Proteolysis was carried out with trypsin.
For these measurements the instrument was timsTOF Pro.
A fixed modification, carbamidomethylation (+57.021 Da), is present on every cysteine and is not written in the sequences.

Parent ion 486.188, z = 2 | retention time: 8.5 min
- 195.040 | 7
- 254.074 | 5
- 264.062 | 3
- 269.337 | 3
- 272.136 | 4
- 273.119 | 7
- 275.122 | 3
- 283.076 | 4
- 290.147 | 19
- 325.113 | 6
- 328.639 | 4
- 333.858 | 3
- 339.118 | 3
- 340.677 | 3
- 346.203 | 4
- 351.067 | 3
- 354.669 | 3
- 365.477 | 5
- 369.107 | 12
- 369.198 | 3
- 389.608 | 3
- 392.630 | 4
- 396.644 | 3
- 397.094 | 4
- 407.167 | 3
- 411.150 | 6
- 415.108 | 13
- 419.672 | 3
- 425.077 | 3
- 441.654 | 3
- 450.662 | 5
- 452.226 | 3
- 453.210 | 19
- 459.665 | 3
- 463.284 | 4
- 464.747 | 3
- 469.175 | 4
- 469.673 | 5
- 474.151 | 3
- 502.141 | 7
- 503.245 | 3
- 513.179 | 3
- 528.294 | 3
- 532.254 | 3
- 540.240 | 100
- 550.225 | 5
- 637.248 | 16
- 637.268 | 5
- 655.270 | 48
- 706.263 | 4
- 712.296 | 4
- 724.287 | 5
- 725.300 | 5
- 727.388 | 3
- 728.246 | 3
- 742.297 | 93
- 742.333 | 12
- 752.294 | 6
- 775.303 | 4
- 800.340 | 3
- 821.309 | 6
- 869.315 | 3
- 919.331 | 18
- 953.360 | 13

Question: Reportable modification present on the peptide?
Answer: No.

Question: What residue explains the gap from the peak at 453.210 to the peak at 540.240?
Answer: That is a gap of 87.030, so it matches serine (S) (residue mass 87.032).

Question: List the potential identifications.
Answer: DNSDSYDR, probability 99%

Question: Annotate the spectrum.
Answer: 272.136: y2-H2O, 273.119: y2-NH3, 290.147: y2, 415.108: b4-NH3, 419.672: y7-H2O++, 453.210: y3, 502.141: b5-NH3, 540.240: y4, 655.270: y5, 724.287: y6-H2O, 742.297: y6

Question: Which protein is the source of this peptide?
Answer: NADH dehydrogenase (CCNA_01964, A0A0H3C8M7), residues 41 to 48.

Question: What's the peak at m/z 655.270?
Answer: What appears at m/z 655.270 is y5, namely the last 5 residues (DSYDR), charge 1+.

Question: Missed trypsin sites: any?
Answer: No missed cleavages.